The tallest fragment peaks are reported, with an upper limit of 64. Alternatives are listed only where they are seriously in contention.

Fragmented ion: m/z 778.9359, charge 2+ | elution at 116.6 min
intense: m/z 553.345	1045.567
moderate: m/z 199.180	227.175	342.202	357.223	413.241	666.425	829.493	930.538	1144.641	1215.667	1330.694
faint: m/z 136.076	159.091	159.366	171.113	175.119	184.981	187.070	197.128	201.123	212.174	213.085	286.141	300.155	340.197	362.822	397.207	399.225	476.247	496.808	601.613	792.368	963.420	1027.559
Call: LLDAVDTYIPVPAR(me)
Reliability: toss-up, 55%
Neutral mass: 1555.857 Da
Assigned peaks:
136.076 imm(Y)
171.113 internal AV
187.070 internal DA
197.128 internal PV
199.180 a2
227.175 b2
286.141 internal DAV
300.155 internal LDA
340.197 y3-NH3
342.202 b3
357.223 y3
399.225 internal LDAV
413.241 b4
553.345 y5
666.425 y6
829.493 y7
930.538 y8
1027.559 y9-H2O
1045.567 y9
1144.641 y10
1215.667 y11
1330.694 y12

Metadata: The biological source of the sample is Homo sapiens. Experimental condition: material: retinal pigment epithelium, organelle-enriched fraction; clinical group: no AMD (Minnesota Grading System stage 1). The protein sample was treated with trypsin for digestion. What were the spectra measured on? Orbitrap Fusion Lumos.